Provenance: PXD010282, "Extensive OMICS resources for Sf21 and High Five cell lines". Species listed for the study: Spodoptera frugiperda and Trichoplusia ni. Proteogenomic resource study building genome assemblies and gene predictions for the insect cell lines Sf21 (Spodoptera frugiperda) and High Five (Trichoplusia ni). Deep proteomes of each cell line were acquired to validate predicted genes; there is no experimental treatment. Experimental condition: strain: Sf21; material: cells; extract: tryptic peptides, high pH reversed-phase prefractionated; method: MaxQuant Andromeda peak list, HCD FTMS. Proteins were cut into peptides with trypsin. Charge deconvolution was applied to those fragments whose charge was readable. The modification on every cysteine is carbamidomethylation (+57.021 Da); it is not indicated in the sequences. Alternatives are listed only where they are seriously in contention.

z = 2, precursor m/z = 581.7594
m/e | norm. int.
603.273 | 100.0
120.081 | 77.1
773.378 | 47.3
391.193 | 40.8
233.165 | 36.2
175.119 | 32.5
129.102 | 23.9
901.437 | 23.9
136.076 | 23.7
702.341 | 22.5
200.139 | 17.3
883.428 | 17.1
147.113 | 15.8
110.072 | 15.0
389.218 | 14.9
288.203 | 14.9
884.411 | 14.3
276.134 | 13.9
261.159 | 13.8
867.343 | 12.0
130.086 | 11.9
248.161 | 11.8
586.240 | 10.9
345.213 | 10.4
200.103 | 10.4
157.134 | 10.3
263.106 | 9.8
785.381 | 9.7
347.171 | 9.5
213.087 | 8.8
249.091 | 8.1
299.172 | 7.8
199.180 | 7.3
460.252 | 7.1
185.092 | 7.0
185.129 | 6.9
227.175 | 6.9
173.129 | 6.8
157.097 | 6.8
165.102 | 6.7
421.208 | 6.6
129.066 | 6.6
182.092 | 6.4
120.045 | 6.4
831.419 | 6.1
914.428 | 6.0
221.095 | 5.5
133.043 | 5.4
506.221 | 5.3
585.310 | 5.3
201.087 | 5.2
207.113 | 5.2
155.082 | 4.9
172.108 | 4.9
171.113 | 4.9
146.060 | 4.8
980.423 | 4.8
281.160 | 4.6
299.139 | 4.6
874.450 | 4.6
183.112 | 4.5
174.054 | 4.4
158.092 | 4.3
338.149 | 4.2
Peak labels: y1 = 147.11, y2 = 248.16, y4 = 585.31, y6 = 785.38, y7 = 914.43, b2 = 249.09, y1-H2O = 129.10, y1-NH3 = 130.09, y3-NH3 = 421.21, b2-CH4SO = 185.09, a2 = 221.10, imm(F) = 120.08
Possible sequences:
* M(ox)TEAEFW(kyn)TK (60%)
Neutral mass: 1161.504 Da